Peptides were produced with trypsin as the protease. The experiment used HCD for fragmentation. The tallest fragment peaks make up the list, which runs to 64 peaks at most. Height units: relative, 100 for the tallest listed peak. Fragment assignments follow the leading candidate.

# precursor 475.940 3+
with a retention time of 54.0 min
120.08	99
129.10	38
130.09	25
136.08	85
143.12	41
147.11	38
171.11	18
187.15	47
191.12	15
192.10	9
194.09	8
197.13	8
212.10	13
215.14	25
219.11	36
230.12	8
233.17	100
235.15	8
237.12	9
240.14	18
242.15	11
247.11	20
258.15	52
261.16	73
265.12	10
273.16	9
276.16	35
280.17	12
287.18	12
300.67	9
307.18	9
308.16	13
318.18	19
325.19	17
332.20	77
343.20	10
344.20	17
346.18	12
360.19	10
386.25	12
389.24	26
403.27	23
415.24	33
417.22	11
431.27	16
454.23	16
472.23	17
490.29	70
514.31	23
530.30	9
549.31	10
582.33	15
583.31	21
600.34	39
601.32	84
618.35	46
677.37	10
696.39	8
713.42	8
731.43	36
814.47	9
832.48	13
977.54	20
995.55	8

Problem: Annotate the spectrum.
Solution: 147.11 y(1) +K; 276.16 y(2) +E; 389.24 y(3) +L; 490.29 y(4) +T; 618.35 y(5) +Q; 731.43 y(6) +L; 832.48 y(7) +T; 995.55 y(8) +Y; 261.16 b(2) +LF; 332.20 b(3) +A; 129.10 y(1)-H2O; 130.09 y(1)-NH3; 258.15 y(2)-H2O; 600.34 y(5)-H2O; 601.32 y(5)-NH3; 300.67 y(5)-H2O²⁺; 713.42 y(6)-H2O; 814.47 y(7)-H2O; 977.54 y(8)-H2O; 677.37 b(6)-H2O; 233.17 a(2); 143.12 int AV-CO; 171.11 int AV; 187.15 int TL-CO; 191.12 int FA-CO; 197.13 int TL-H2O; 212.10 int QT-H2O; 215.14 int TL; 219.11 int FA; 230.12 int QT; 237.12 int YT-CO; 242.15 int LQ; 247.11 int YT-H2O; 265.12 int YT; 318.18 int FAV; 325.19 int TLQ-H2O; 343.20 int TLQ; 120.08 imm(F); 136.08 imm(Y)

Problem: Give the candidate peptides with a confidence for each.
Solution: LFAVYTLQTLEK (confidence 99%)

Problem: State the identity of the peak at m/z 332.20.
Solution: m/z 332.20 is due to b(3), that is, the first 3 residues (LFA), charge 1+.

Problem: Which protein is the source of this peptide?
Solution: Leucine-rich repeat-containing protein 36 (LRRC36, Q1X8D7), residues 118 to 129.